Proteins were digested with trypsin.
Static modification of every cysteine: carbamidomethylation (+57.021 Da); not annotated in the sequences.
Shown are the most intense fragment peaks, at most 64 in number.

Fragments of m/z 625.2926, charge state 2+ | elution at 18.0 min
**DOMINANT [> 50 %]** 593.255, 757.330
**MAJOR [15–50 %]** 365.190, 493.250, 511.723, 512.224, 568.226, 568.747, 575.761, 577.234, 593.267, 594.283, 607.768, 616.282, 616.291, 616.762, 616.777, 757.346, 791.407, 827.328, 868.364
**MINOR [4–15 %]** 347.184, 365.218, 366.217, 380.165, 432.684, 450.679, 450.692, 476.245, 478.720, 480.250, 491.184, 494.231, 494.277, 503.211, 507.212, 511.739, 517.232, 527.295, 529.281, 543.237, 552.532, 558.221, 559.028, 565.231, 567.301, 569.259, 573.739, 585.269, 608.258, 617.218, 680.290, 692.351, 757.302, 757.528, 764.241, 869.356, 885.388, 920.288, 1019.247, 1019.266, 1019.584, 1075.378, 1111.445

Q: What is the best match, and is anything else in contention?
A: INHQPY[+79.9663]LER - near certain

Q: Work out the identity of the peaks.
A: 347.184 is b_3-H2O | 365.190 is b_3 | 380.165 is internal NHQ | 493.250 is b_4 | 503.211 is y_7-NH3^2 | 511.723 is y_7^2 | 568.747 is y_8^2 | 616.282 is p-H2O^2 | 616.777 is p-NH3^2 | 757.330 is y_5 | 868.364 is y_6-NH3 | 885.388 is y_6

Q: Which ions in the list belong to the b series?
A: b3 and b4.

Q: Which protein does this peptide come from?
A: Probable ATP-dependent RNA helicase DDX17 (DDX17, Q92841), residues 233 to 241.

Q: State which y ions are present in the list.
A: y5, y6, y7 and y8.